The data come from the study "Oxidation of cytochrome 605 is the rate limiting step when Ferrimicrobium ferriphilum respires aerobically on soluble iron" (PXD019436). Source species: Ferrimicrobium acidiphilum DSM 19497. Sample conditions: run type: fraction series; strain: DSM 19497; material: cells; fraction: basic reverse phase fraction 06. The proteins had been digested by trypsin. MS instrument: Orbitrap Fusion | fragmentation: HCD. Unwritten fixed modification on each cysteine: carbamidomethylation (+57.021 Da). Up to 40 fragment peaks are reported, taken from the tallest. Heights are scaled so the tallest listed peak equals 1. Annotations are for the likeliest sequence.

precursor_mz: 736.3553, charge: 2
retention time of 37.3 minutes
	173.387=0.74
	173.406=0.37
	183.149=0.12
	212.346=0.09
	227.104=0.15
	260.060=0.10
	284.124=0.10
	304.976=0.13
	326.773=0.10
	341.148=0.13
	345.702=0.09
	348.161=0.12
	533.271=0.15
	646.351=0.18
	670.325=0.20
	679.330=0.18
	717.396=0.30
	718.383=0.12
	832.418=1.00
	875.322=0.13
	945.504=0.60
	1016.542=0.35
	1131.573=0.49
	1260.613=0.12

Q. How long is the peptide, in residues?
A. Number of residues: 15.

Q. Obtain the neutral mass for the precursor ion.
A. The neutral mass is 1470.696 Da, from (m/z − 1.00728) × 2.

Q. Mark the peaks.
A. y(5) at 533.27; y(6) at 646.35; y(7) at 717.40; y(8) at 832.42; y(9) at 945.50; y(10) at 1016.54; y(11) at 1131.57; y(12) at 1260.61; y(13)^2 at 679.33; b(4) at 341.15; y(13)-H2O^2 at 670.33; int(PE) at 227.10; int(GPE) at 284.12

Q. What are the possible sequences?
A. {"GGPEDAIDALEAASR": 0.99}

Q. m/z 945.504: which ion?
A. Ion y(9) is the peak at m/z 945.504: the last 9 residues (IDALEAASR), charge 1+.